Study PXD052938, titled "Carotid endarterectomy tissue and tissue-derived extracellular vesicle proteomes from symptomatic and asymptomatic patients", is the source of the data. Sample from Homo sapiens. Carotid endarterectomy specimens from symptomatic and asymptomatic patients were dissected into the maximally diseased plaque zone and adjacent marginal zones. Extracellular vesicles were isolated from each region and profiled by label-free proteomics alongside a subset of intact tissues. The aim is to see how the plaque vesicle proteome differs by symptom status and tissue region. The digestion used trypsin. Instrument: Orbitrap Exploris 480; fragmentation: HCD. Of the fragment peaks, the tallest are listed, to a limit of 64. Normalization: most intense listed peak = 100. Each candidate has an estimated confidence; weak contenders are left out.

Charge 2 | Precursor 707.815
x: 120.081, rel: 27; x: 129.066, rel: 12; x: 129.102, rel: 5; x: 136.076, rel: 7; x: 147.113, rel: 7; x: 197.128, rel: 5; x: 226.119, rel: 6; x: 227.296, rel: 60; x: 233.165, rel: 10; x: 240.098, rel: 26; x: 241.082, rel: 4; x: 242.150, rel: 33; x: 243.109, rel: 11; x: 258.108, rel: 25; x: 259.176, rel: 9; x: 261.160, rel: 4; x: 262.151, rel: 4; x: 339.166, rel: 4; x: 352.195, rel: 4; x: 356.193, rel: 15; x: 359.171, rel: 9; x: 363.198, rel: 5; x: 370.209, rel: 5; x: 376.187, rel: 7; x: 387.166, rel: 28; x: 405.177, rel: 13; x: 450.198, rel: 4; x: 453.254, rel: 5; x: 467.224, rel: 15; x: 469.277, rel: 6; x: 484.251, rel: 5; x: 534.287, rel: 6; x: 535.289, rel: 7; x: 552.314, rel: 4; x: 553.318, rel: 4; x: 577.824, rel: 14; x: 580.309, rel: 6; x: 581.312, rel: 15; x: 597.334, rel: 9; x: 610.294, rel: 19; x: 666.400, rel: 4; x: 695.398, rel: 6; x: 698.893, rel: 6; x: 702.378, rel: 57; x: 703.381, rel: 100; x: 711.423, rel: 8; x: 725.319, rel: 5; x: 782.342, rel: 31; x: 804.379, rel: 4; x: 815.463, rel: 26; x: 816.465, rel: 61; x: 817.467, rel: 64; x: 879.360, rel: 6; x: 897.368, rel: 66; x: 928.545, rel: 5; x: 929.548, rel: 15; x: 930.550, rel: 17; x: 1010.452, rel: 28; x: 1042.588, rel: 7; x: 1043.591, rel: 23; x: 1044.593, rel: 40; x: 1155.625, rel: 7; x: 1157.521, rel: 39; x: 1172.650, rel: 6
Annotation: y2 +SR (262.151), y3 +T (363.198), y5 +GW[Trp->Kynurenin] (610.294), y6 +D (725.319), y7 +G (782.342), y8 +D (897.368), y9 +L (1010.452), y10 +F (1157.521), b2 +EQ (258.108), b3 +F (405.177), y8-H2O (879.360), b2-H2O (240.098), b2-NH3 (241.082), b3-H2O (387.166), internal FLD (376.187), imm(F) (120.081)
Hits: {"EQFLDGDGW[Trp->Kynurenin]TSR": "90%"}
Mods: oxidation to kynurenine on W9
Elemental formula: C60H87N17O23
Monoisotopic mass: 1413.6161 Da
Share of listed intensity explained: 30%
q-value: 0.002
Protein: Calreticulin (CALR, P27797)
Organism: Homo sapiens
Observed mass: 1413.615 Da
Stretches of unproven order: E1-Q2, G8-W9, S11-R12